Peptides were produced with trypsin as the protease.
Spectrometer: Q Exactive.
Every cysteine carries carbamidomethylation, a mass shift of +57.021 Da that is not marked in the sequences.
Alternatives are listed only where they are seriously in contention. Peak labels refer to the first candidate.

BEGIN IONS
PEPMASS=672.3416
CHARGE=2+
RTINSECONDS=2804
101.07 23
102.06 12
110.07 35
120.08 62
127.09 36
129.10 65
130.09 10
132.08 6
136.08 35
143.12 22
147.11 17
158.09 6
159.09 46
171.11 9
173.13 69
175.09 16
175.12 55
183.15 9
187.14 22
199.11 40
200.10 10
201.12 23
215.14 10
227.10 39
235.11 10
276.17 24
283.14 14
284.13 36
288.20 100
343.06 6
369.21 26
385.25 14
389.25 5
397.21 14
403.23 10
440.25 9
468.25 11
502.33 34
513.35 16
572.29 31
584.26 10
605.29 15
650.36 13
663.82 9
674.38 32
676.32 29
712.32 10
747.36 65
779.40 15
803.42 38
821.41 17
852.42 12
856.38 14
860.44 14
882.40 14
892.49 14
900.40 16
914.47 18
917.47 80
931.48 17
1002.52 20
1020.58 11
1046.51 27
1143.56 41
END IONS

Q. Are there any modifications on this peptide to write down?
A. Negative.

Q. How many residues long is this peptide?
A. 13 residues.

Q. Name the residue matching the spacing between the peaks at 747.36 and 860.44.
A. Here the gap is 113.08, a match for leucine or isoleucine (L/I) with its residue mass of 113.08.

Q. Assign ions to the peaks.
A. 175.12 -> y_1 +R; 288.20 -> y_2 +I; 403.23 -> y_3 +D; 605.29 -> y_5 +SD; 676.32 -> y_6 +A; 747.36 -> y_7 +A; 860.44 -> y_8 +L; 917.47 -> y_9 +G; 1046.51 -> y_10 +E; 1143.56 -> y_11 +P; 572.29 -> y_11^2+; 201.12 -> b_2 +TV; 158.09 -> y_1-NH3; 173.13 -> a_2; 284.13 -> internal PEG; 397.21 -> internal PEGL; 468.25 -> internal PEGLA; 102.06 -> imm(E)

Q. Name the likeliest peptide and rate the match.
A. TVPEGLAASDDIR [very high, 99%]